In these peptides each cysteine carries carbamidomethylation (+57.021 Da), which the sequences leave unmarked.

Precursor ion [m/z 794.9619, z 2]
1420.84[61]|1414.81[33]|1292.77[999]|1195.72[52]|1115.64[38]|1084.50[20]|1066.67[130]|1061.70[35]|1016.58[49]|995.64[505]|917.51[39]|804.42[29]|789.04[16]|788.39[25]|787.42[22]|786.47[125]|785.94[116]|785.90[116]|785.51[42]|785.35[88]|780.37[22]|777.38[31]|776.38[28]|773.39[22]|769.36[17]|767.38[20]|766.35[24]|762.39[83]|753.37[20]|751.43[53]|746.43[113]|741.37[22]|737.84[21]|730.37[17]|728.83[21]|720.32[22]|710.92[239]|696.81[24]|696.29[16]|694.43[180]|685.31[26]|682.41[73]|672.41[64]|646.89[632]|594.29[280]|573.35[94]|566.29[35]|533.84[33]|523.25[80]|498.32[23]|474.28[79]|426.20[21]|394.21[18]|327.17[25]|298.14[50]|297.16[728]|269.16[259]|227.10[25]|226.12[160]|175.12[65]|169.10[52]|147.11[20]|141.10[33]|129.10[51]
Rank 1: PAGAPEAPILVVGNKR
Probability: 99%
Formula: C71H121N21O20
Intensity explained: 79%
Precursor neutral mass: 1587.909 Da
Identified fragments: 175.12 -> y1+; 474.28 -> y4+; 573.35 -> y5+; 672.41 -> y6+; 785.51 -> y7+; 995.64 -> y9+; 498.32 -> y9++; 1066.67 -> y10+; 533.84 -> y10++; 1195.72 -> y11+; 1292.77 -> y12+; 646.89 -> y12++; 682.41 -> y13++; 1420.84 -> y14+; 710.92 -> y14++; 746.43 -> y15++; 169.10 -> b2+; 226.12 -> b3+; 297.16 -> b4+; 394.21 -> b5+; 523.25 -> b6+; 594.29 -> b7+; 804.42 -> b9+; 917.51 -> b10+; 1016.58 -> b11+; 1115.64 -> b12+; 1414.81 -> b15+; 141.10 -> a2+; 269.16 -> a4+; 566.29 -> a7+; 227.10 -> internal PE; 298.14 -> internal APE

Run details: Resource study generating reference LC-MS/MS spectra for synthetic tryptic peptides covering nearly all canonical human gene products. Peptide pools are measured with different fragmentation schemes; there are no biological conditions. Sample conditions: run type: standard. Frag. method: HCD. The sample consists of synthetic peptides.